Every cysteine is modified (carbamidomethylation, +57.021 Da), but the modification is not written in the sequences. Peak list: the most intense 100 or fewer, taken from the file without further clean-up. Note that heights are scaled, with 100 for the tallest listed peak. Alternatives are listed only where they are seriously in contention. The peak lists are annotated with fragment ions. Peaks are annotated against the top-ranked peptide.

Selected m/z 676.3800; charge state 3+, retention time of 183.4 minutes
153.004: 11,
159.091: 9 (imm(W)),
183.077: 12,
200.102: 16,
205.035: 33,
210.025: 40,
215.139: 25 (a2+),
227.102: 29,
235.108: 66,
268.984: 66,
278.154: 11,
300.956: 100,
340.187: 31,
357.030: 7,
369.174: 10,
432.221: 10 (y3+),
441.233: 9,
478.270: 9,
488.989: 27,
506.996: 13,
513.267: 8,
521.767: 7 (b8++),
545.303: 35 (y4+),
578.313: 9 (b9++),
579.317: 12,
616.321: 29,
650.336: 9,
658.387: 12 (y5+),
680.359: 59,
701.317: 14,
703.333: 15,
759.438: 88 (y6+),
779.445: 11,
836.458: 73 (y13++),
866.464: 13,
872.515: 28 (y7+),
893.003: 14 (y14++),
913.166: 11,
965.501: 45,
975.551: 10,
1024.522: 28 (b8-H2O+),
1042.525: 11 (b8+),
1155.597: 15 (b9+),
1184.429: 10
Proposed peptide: EIIDRWTQLLTLLEQR
Match confidence: 99%
Formula: C91H151N25O27; Calculated mass: 2026.1211 Da; Error: -1.5 ppm; Source protein: Spectrin beta chain (sma-1, G5EFW3); Residues: 606-621; Precursor neutral mass: 2026.118 Da

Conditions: Material from Caenorhabditis elegans was analysed. Sample details: material: whole worms; extract: tryptic digest of worm lysate. For digestion, trypsin was used. The data come from Q Exactive.